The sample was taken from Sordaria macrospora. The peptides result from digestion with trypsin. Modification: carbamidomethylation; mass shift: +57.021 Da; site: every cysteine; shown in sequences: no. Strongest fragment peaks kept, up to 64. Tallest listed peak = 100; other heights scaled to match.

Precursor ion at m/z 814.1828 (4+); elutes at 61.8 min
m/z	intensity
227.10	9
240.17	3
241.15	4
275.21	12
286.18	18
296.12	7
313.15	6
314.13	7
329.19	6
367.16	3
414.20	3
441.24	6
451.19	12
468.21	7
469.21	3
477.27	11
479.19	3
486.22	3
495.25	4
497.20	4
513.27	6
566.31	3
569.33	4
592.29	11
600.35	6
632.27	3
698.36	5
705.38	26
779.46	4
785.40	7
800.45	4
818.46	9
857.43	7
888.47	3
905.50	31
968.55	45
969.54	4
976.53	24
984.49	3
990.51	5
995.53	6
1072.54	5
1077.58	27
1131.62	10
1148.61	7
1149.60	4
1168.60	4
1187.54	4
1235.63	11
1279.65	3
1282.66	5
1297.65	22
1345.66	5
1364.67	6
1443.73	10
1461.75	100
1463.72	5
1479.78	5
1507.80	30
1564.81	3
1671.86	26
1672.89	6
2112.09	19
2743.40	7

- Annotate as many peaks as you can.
  275.21 is y(2) +KK, 477.27 is y(4) +SD, 592.29 is y(5) +D, 705.38 is y(6) +L, 818.46 is y(7) +I, 905.50 is y(8) +S, 976.53 is y(9) +A, 1077.58 is y(10) +T, 1148.61 is y(11) +A, 1235.63 is y(12) +S, 1364.67 is y(13) +E, 1461.75 is y(14) +P, 1671.86 is y(16) +PL, 2112.09 is y(20), 2743.40 is y(26), 286.18 is b(3) +ALT, 800.45 is y(7)-H2O, 888.47 is y(8)-NH3, 566.31 is y(11)-NH3²⁺, 1443.73 is y(14)-H2O, 1564.81 is b(15)-H2O, 227.10 is EP internal, 296.12 is PES-H2O internal, 313.15 is PQS internal, 314.13 is PES internal, 414.20 is TPQS internal, 441.24 is PTLE internal, 486.22 is PESAT internal, 513.27 is PQSTV internal

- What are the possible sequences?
  ALTPQSTVSEKPTLEPLPESATASILDSDKK - 0.99